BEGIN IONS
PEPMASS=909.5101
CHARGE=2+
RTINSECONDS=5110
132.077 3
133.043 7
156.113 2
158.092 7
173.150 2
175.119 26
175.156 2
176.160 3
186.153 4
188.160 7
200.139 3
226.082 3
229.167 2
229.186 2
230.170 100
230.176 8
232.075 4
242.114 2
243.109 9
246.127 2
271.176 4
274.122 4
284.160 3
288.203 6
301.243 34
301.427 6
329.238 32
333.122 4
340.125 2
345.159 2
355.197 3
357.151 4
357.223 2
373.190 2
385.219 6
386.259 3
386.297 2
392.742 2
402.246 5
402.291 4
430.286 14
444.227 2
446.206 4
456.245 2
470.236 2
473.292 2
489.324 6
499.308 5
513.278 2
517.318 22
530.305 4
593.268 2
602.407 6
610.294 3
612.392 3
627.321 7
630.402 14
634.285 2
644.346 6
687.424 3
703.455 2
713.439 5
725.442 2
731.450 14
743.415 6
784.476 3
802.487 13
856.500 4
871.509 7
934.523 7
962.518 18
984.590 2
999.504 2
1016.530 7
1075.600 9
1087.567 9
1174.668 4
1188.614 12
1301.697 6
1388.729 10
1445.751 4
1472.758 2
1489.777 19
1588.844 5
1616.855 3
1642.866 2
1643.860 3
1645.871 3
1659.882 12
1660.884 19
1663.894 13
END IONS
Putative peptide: [+229.1629]-VTSLTAC[+57.0215]LVNQNLR
Certainty: 99%
Mods: a TMT 6/10/11-plex tag on the N-terminus and carbamidomethylation on C7 | Chemical formula: C74[13C]4H137N22[15N]O24S | Precursor error: +1.3 ppm | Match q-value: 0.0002 | Protein: Thy-1 membrane glycoprotein (Thy1, P01831) | Taxon: Mus musculus | Residues the ladder does not order: none
Peak identities: y1 +R = 175.12, y2 +L = 288.20, y3 +N = 402.25, y4 +Q = 530.31, y5 +N = 644.35, y6 +V = 743.42, y7 +L = 856.50, y8 +C[+57.0215] = 1016.53, y9 +A = 1087.57, y10 +T = 1188.61, y11 +L = 1301.70, y12 +S = 1388.73, y13 +T = 1489.78, b1 +[+229.1629]-V = 329.24, b2 +T = 430.29, b3 +S = 517.32, b4 +L = 630.40, b5 +T = 731.45, b6 +A = 802.49, b7 +C[+57.0215] = 962.52, b8 +L = 1075.60, b9 +V = 1174.67, y1-17 = 158.09, y2-17 = 271.18, y3-17 = 385.22, y4-17 = 513.28, y5-17 = 627.32, y8-17 = 999.50, y13-17 = 1472.76, b3-18 = 499.31, b4-18 = 612.39, b5-18 = 713.44, b6-18 = 784.48, a1 = 301.24, a2 = 402.29, a3 = 489.32, a4 = 602.41, a5 = 703.46, a7 = 934.52, AC[+57.0215] internal = 232.08, NQ internal = 243.11, C[+57.0215]L-28 internal = 246.13, C[+57.0215]L internal = 274.12, TAC[+57.0215] internal = 333.12, AC[+57.0215]L internal = 345.16, NQN internal = 357.15, C[+57.0215]LV internal = 373.19, AC[+57.0215]LV internal = 444.23, LTAC[+57.0215] internal = 446.21, NQNL internal = 470.24, immonium C(cam) = 133.04, intact tag = 230.17

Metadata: The analysed material came from Mus musculus. Experimental condition: run type: fraction series; material: hippocampus; time: 12 months of age; extract: RIPA-insoluble fraction (8 M urea, 2% SDS); tmt mix: wild type and N40K transgenic; fraction: 28. Proteolytic enzyme: trypsin. Which instrument and fragmentation? Q Exactive HF and HCD.